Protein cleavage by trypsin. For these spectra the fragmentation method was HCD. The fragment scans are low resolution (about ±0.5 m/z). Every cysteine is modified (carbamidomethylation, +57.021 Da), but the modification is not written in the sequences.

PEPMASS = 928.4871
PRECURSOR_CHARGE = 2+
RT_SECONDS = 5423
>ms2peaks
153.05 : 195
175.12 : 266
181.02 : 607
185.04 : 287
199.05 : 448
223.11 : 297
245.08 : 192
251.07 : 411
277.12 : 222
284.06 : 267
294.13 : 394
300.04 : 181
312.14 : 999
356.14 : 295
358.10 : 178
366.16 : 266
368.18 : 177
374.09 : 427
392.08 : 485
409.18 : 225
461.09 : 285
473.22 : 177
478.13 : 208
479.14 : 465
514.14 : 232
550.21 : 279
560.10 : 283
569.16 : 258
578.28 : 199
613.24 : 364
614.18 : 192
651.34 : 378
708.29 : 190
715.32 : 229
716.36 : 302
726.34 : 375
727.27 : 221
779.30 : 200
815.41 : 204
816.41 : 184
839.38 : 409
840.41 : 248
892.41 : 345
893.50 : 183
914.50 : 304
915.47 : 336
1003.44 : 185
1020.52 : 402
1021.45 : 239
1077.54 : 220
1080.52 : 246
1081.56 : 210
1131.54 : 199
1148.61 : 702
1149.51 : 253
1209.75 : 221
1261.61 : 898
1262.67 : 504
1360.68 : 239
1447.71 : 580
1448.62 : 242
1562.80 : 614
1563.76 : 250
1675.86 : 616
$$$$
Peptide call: [Carbamyl]-HLDSVLQQLQTEVFR
Match confidence: fairly high, 90%
Not ruled out: none close
Formula: C81H130N24O26; Share of listed intensity explained: 49%; Neutral mass: 1854.960 Da; Residues the ladder does not order: E12-F14
Identified fragments: 175.12 -> y1 +R; 550.21 -> y4 +EVF; 651.34 -> y5 +T; 779.30 -> y6 +Q; 892.41 -> y7 +L; 1020.52 -> y8 +Q; 1148.61 -> y9 +Q; 1261.61 -> y10 +L; 1360.68 -> y11 +V; 1447.71 -> y12 +S; 1562.80 -> y13 +D; 1675.86 -> y14 +L; 181.02 -> b1 +[Carbamyl]-H; 294.13 -> b2 +L; 409.18 -> b3 +D; 708.29 -> b6 +SVL; 1077.54 -> b9 +QQL; 1003.44 -> y8-NH3; 1131.54 -> y9-NH3; 715.32 -> y12-H2O^2; 277.12 -> b2-NH3; 478.13 -> b4-H2O; 153.05 -> a1; 893.50 -> y7 M+1; 1021.45 -> y8 M+1; 1149.51 -> y9 M+1; 1262.67 -> y10 M+1; 1448.62 -> y12 M+1; 1563.76 -> y13 M+1